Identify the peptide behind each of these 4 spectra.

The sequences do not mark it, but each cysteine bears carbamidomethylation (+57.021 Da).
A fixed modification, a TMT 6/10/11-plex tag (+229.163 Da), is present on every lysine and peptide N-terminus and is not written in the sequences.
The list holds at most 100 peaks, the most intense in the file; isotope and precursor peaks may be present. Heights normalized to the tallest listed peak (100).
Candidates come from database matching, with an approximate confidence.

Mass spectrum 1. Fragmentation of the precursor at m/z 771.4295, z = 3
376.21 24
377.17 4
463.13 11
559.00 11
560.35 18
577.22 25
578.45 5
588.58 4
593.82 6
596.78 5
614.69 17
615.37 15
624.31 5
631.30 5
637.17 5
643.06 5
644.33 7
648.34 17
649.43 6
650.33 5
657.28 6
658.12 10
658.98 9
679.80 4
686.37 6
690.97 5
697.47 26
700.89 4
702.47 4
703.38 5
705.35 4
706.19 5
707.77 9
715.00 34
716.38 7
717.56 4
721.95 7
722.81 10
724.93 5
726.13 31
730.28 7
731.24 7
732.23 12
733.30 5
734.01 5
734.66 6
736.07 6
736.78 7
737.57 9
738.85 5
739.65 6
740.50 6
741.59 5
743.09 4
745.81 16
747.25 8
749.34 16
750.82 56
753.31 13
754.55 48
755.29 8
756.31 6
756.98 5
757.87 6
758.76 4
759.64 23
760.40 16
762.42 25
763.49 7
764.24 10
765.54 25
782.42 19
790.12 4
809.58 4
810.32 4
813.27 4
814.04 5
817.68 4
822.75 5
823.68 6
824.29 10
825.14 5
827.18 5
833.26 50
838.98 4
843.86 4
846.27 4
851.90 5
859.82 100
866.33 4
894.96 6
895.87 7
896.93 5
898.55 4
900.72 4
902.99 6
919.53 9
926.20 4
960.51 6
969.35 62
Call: QAMMDIITLFGLTANSK (0.99)
Calculated mass: 2311.2686 Da; Cleavages seen: 7 of 16
Assignments:
376.21	y1 +K
463.13	y2 +S
577.22	y3 +N
648.34	y4 +A
749.34	y5 +T
919.53	y7 +GL
726.13	b11^2
782.42	b12^2 +L
833.26	b13^2 +T
969.35	b16^2 +ANS
697.47	y11^2 or b10^2
765.54	parent-H2O^3
377.17	y1 13C
649.43	y4 13C

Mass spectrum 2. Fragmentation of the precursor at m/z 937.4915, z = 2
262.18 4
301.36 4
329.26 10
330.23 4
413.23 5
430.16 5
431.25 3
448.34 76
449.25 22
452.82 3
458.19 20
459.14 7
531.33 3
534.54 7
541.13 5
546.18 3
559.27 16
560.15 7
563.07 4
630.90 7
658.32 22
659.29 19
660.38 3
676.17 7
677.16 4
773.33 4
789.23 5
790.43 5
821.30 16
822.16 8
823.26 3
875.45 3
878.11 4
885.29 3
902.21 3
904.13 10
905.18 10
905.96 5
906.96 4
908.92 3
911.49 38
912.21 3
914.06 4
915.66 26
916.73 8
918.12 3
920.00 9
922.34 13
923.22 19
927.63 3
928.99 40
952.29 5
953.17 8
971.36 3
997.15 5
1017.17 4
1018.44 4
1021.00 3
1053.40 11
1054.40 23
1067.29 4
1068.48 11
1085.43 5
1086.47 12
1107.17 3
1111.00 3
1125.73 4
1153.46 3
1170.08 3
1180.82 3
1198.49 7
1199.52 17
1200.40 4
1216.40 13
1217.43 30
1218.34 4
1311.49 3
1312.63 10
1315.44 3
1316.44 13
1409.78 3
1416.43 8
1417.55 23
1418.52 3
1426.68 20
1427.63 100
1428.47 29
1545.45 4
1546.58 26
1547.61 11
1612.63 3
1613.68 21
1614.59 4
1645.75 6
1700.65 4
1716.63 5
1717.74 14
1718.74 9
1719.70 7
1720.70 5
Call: VETVYTYLLDGESR (0.99)
Calculated mass: 1872.9672 Da; Cleavages seen: 11 of 13
Assignments:
262.18	y2 +SR
448.34	y4 +GE
563.07	y5 +D
676.17	y6 +L
789.23	y7 +L
952.29	y8 +Y
1053.40	y9 +T
1216.40	y10 +Y
1315.44	y11 +V
1416.43	y12 +T
773.33	y13^2 +E
329.26	b1 +V
458.19	b2 +E
559.27	b3 +T
658.32	b4 +V
821.30	b5 +Y
922.34	b6 +T
1085.43	b7 +Y
1311.49	b9 +LL
1426.68	b10 +D
1612.63	b12 +GE
546.18	y5-NH3
1199.52	y10-NH3
541.13	b3-H2O
531.33	a3
449.25	y4 13C
459.14	b2 13C
560.15	b3 13C
677.16	y6 13C
822.16	b5 13C
1200.40	y10-NH3 13C

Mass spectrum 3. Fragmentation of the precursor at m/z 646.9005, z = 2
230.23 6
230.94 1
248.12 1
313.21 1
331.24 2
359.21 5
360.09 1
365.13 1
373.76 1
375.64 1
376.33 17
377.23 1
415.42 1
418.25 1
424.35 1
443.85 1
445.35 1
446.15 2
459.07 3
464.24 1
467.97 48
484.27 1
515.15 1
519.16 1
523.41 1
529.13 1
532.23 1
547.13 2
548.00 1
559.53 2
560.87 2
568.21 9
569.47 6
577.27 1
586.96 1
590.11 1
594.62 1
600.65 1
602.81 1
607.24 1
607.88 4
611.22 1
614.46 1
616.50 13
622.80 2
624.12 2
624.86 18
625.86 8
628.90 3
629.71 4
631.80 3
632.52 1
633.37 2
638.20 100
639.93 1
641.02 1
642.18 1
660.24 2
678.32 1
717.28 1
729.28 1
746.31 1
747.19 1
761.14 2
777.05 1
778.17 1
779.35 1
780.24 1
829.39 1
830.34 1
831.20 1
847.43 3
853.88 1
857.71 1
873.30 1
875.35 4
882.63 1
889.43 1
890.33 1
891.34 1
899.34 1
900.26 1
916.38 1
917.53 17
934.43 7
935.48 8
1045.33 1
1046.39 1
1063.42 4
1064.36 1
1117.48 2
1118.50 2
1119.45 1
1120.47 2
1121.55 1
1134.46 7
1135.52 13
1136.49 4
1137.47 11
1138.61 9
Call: ESTITRK (0.98)
Calculated mass: 1291.7865 Da; Cleavages seen: 5 of 6
Assignments:
376.33	y1 +K
847.43	y5
934.43	y6 +S
467.97	y6^2
446.15	b2 +ES
547.13	b3 +T
660.24	b4 +I
917.53	b6 +TR
616.50	y3-NH3
331.24	a1
638.20	parent-H2O^2
377.23	y1 13C
548.00	b3 13C

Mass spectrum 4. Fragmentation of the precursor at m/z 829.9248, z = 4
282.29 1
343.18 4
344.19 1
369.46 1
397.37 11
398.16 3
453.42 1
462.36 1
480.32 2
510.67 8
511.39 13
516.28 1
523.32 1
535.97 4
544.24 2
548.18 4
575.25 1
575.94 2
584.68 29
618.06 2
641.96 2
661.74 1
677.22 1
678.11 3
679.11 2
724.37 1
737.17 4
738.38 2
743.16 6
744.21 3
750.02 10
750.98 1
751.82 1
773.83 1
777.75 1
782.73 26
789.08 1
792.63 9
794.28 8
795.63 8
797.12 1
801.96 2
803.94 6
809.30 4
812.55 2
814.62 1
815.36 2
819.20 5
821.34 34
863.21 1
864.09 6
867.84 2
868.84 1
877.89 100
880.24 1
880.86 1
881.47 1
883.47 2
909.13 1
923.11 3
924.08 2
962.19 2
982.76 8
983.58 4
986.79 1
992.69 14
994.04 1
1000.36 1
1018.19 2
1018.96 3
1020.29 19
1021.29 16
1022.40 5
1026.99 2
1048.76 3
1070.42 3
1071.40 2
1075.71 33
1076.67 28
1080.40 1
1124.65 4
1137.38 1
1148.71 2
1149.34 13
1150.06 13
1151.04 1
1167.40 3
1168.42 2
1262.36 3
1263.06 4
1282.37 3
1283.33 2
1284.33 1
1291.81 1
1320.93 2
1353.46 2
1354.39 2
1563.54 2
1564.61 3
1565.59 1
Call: YREPPPTPPGYVGIPIADFPEGPCHPAR (0.99)
Calculated mass: 3315.6702 Da; Cleavages seen: 12 of 27
Assignments:
343.18	y3 +PAR
480.32	y4 +H
737.17	y6 +PC
794.28	y7 +G
1020.29	y9 +PE
510.67	y9^2
641.96	y11^2 +DF
1353.46	y12 +A
782.73	y14^2 +PI
750.02	y21^3
1070.42	b7
535.97	b7^2
743.16	b11^2
792.63	b12^2 +V
821.34	b13^2 +G
877.89	b14^2 +I
982.76	b16^2 +PI
1149.34	b19^2 +ADF
1262.36	b21^2 +PE
584.68	b8^2 or y10^2
1075.71	y20^2 or b18^2
1071.40	b7 13C
1354.39	y12 13C

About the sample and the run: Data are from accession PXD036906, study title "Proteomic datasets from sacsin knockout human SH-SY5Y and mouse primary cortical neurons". The sample was sourced from Mus musculus. For digestion, trypsin was used. MS2 fragmentation method: CID. The fragment scans are low resolution (about ±0.5 m/z).